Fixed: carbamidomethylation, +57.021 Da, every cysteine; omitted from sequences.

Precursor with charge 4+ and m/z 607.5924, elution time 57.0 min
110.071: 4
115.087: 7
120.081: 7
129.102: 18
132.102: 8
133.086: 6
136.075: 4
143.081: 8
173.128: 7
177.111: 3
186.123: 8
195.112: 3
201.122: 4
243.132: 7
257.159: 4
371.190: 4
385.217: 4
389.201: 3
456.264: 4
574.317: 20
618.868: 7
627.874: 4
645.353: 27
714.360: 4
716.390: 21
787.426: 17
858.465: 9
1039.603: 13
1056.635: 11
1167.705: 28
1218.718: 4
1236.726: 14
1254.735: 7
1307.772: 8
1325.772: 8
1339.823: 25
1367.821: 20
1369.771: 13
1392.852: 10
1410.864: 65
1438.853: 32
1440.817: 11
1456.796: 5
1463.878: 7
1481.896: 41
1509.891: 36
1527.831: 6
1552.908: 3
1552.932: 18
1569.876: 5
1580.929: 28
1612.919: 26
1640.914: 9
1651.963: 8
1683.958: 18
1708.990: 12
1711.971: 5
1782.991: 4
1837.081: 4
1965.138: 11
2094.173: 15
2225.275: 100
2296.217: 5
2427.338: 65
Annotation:
immonium F 120.081
y1 132.102
y2-H2O 243.132
AGK internal 257.159
y3-H2O 371.190
AGKQ internal 385.217
y3 389.201
y5 574.317
y6 645.353
y7 716.390
y8 787.426
y9 858.465
b11 1369.771
b12 1456.796
b13 1569.876
a14 1612.919
b14 1640.914
b16 1782.991
y20 2225.275
prec 2427.338
Assignment: SDPRLRQFLQKSLAAAAGKQEL
Probability: 0.90
Mods: none
Molecular formula: C106H179N33O32
Monoisotopic mass: 2426.3394 Da
Error: +0.5 ppm
Backbone bonds with an ion: 10 of 21
From protein: Somatostatin (SST, P61278)
Protein positions: 27-48
Residues the ladder does not order: S1-D2, P3-K11, G18-K19, Q20-E21

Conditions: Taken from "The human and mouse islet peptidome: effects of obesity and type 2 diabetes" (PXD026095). Organisms in this study: Homo sapiens and Mus musculus. Enzyme: none (no digestion step). The instrument in this experiment was Q Exactive.